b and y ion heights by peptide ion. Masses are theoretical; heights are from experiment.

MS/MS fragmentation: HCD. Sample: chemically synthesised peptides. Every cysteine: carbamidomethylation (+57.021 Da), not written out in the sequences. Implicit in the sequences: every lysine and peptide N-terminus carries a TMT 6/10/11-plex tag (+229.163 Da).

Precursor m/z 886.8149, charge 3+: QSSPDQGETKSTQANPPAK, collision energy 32
BEGIN PEAKS
• 321.213 <70> y_4(2+)
• 358.229 <180> b_1
• 376.276 <150> y_1
• 445.261 <110> b_2
• 532.293 <220> b_3
• 544.366 <160> y_3
• 641.418 <999> y_4
• 744.373 <390> b_5
• 755.461 <220> y_5
• 758.904 <130> b_10(2+)
• 800.975 <90> y_11(2+)
• 802.420 <130> b_11(2+)
• 826.498 <100> y_6
• 852.944 <130> b_12(2+)
• 894.007 <70> y_13(2+)
• 916.973 <230> b_13(2+)
• 952.492 <210> b_14(2+)
• 958.036 <330> y_14(2+)
• 1009.513 <729> b_15(2+)
• 1055.605 <80> y_8
• 1058.495 <80> b_8
• 1064.076 <70> y_16(2+)
• 1142.637 <50> y_9
• 1151.108 <90> y_18(2+)
END PEAKS

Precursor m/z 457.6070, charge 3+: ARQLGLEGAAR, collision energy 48
BEGIN PEAKS
• 175.119 <999> y_1
• 229.158 <270> b_2(2+)
• 246.156 <120> y_2
• 293.187 <90> b_3(2+)
• 301.207 <220> b_1
• 317.193 <60> y_3
• 349.729 <30> b_4(2+)
• 374.215 <609> y_4
• 378.240 <240> b_5(2+)
• 434.782 <150> b_6(2+)
• 457.308 <390> b_2
• 499.303 <280> b_7(2+)
• 503.257 <290> y_5
• 527.814 <260> b_8(2+)
• 563.333 <20> b_9(2+)
• 585.367 <10> b_3
• 616.341 <80> y_6
• 673.363 <260> y_7
• 755.473 <50> b_5
• 786.447 <80> y_8
• 868.557 <20> b_6
• 914.505 <20> y_9
• 1054.621 <10> b_8
END PEAKS

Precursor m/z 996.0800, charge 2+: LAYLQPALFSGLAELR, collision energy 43
BEGIN PEAKS
• 175.119 <350> y_1
• 288.203 <420> y_2
• 343.254 <739> b_1
• 414.291 <999> b_2
• 488.283 <60> y_4
• 577.355 <739> b_3
• 658.388 <150> y_6
• 690.439 <320> b_4
• 745.420 <80> y_7
• 818.497 <390> b_5
• 892.489 <60> y_8
• 986.587 <80> b_7
• 1005.573 <40> y_9
• 1173.663 <360> y_11
• 1301.721 <90> y_12
• 1414.805 <80> y_13
• 1577.869 <60> y_14
• 1648.906 <50> y_15
END PEAKS

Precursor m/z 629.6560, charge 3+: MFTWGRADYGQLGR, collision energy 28
BEGIN PEAKS
• 175.119 <170> y_1
• 232.140 <40> y_2
• 345.224 <20> y_3
• 347.188 <20> y_6(2+)
• 361.211 <70> b_1
• 473.283 <20> y_4
• 504.768 <210> b_6(2+)
• 508.279 <50> b_2
• 530.305 <110> y_5
• 540.287 <30> b_7(2+)
• 546.781 <20> y_10(2+)
• 597.800 <999> b_8(2+)
• 609.327 <140> b_3
• 639.821 <40> y_11(2+)
• 679.332 <30> b_9(2+)
• 690.344 <20> y_12(2+)
• 693.368 <400> y_6
• 707.842 <40> b_10(2+)
• 763.879 <80> y_13(2+)
• 771.872 <140> b_11(2+)
• 795.406 <30> b_4
• 808.395 <60> y_7
• 828.414 <80> b_12(2+)
• 856.924 <130> b_13(2+)
• 879.432 <60> y_8
END PEAKS